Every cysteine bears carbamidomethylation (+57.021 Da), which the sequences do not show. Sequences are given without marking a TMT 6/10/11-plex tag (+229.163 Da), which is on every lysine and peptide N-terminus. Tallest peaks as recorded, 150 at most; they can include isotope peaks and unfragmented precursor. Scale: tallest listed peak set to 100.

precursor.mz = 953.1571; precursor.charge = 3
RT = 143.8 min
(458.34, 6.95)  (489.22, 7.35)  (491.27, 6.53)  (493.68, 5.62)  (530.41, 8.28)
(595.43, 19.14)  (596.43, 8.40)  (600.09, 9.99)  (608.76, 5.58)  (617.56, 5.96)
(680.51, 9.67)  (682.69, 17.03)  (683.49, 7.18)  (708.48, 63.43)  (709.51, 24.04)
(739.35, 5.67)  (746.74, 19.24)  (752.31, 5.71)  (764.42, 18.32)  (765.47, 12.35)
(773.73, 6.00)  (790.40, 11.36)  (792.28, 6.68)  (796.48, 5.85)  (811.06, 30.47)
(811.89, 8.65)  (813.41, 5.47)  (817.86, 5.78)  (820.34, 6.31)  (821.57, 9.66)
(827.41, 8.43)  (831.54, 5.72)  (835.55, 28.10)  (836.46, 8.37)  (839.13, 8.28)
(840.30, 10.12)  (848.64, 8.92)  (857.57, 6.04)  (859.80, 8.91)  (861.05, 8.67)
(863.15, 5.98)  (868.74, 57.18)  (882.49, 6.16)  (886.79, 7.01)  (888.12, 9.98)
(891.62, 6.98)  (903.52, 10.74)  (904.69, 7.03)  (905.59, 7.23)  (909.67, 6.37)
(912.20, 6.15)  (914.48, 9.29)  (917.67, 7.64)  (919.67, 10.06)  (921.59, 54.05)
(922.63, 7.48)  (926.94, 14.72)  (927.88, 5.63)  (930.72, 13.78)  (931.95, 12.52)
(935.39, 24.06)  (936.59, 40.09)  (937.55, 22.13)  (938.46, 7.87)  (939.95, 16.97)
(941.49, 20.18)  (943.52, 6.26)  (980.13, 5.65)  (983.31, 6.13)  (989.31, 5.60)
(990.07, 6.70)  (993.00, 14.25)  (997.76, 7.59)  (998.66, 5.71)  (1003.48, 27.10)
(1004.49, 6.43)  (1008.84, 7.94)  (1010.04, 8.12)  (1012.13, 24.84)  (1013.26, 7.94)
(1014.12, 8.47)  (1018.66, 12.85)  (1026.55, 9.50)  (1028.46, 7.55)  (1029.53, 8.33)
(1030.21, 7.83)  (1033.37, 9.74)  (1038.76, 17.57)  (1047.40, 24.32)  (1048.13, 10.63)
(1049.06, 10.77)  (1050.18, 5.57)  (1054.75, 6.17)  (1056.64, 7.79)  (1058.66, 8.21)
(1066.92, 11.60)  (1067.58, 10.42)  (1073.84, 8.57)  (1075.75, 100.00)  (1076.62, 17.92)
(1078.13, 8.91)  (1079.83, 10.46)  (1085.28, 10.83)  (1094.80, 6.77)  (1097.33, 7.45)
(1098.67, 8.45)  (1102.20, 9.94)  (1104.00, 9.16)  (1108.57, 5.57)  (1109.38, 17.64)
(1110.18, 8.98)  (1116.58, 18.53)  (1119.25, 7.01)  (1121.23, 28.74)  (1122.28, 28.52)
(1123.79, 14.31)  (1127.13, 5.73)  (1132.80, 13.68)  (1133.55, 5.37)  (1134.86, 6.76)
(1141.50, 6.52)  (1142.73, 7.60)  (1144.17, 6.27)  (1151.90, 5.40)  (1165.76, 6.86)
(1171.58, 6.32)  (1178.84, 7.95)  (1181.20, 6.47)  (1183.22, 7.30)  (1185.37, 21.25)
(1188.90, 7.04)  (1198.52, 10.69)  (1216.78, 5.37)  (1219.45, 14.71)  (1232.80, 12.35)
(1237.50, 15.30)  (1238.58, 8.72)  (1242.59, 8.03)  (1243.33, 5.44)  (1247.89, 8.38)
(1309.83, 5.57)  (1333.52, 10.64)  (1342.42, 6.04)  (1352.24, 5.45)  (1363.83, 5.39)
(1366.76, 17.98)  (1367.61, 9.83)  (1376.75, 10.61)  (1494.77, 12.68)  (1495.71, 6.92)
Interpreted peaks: b2 (458.34), b3 (595.43), b3 13C (596.43), y5 (617.56), a4 (680.51), b10++ (682.69), b4 (708.48), b4 13C (709.51), b11++ (746.74), y6 (764.42), b12++ (811.06), y13++ (821.57), y7 (835.55), y7 13C (836.46), b13++ (868.74), y15++ (921.59), y8 (936.59), y8 13C (937.55), b15++ (1012.13), b16-H2O++ (1038.76), y18++ (1075.75), b17++ (1121.23), b18++ (1185.37), b9 (1216.78), b10 (1363.83), y11 (1366.76), y11 13C (1367.61), y12 (1494.77), y12 13C (1495.71)
Shortlist:
1) LDHIPPNSLFQEDWTAFQNSIR, probability 99%
Modifications: only the fixed ones | Mass error: +3.4 ppm | Intensity explained: 38% | Cleavages seen: 14 of 21 | From protein: Conserved oligomeric Golgi complex subunit 7 (COG7, P83436) | Position in protein: 449-470 | Protein's organism: Homo sapiens | Observed mass: 2856.449 Da

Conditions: Sample organism: Homo sapiens. enzyme=trypsin. Data were collected with CID fragmentation on Orbitrap Fusion Lumos. Low-resolution MS/MS; allow 0.5 m/z on fragment masses.